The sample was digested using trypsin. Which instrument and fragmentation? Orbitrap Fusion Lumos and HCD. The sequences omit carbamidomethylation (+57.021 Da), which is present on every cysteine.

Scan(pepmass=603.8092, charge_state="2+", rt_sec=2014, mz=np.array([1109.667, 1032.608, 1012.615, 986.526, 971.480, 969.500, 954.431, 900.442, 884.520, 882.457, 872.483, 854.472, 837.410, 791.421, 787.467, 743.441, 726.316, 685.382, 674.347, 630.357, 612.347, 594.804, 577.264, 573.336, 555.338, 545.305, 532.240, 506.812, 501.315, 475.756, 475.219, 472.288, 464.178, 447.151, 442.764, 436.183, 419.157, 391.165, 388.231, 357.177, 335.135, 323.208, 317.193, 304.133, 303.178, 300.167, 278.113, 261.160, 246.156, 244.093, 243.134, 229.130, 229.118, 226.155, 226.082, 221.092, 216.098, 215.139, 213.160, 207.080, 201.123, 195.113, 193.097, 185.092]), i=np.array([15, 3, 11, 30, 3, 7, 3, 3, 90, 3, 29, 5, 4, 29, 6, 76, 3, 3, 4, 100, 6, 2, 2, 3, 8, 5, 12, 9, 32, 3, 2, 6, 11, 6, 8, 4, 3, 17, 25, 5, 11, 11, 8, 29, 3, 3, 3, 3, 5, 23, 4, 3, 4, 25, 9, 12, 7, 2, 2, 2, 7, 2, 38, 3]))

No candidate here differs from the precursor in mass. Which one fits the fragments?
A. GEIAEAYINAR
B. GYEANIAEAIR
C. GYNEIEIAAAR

Candidate C. b and y ions with a match: 1 for A, 2 for B and 12 for C.

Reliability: almost certain
Identified fragments:
mz,ion
630.357,y6
743.441,y7
193.097,a2
501.315,y5
986.526,y9
872.483,y8
388.231,y4
244.093,NE internal
221.092,b2
464.178,b4
335.135,b3
226.082,NE-H2O internal
317.193,y3
216.098,NE-CO internal
969.500,y9-NH3
612.347,y6-H2O
447.151,b4-NH3
357.177,NEI internal
854.472,y8-H2O
246.156,y2
436.183,a4
243.134,EI internal
278.113,YN internal
300.167,y3-NH3
229.130,y2-NH3
594.804,parent-H2O^2
577.264,b5
215.139,EI-CO internal